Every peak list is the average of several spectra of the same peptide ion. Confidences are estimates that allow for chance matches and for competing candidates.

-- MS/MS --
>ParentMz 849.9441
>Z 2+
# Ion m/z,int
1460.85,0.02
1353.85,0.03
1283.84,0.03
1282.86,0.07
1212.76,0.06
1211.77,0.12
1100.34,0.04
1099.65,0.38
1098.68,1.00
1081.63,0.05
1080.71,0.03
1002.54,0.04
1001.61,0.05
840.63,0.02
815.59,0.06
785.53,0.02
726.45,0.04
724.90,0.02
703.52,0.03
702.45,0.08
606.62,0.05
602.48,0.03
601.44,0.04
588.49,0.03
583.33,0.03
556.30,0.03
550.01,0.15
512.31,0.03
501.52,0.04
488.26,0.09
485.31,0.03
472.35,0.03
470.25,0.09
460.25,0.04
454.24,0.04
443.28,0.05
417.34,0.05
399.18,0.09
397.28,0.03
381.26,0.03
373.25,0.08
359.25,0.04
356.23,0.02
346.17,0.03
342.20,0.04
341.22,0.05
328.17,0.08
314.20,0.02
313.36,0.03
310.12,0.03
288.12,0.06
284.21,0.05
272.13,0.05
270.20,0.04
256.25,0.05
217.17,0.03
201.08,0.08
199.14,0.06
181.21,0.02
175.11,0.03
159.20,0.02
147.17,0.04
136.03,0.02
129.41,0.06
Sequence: ESEAALPWLNSKPTR (almost certain)
Elemental formula: C75H119N21O24
Theoretical neutral mass: 1697.8737 Da
Share of listed intensity explained: 71%
Stretches of unproven order: S11-K12, P13-T14
Peak labels: immonium W = 159.20, y1 = 175.11, b2-H2O = 199.14, b2 = 217.17, b3-H2O = 328.17, b3 = 346.17, y3-NH3 = 356.23, y3 = 373.25, b4-H2O = 399.18, b4 = 417.34, a5 = 460.25, b5-H2O = 470.25, b5 = 488.26, y9++ = 550.01, b6-H2O = 583.33, y5 = 588.49, b6 = 601.44, y6 = 702.45, y6 M+1 = 703.52, y14++ = 785.53, y7 = 815.59, y8 = 1001.61, y8 M+1 = 1002.54, y9-H2O = 1080.71, y9-NH3 = 1081.63, y9 = 1098.68, y9 M+1 = 1099.65, y10 = 1211.77, y10 M+1 = 1212.76, y11 = 1282.86, y11 M+1 = 1283.84, y12 = 1353.85

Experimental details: Sample origin: Zea mays. Fragmentation | HCD. Expect fragment mass errors of up to 0.5 m/z.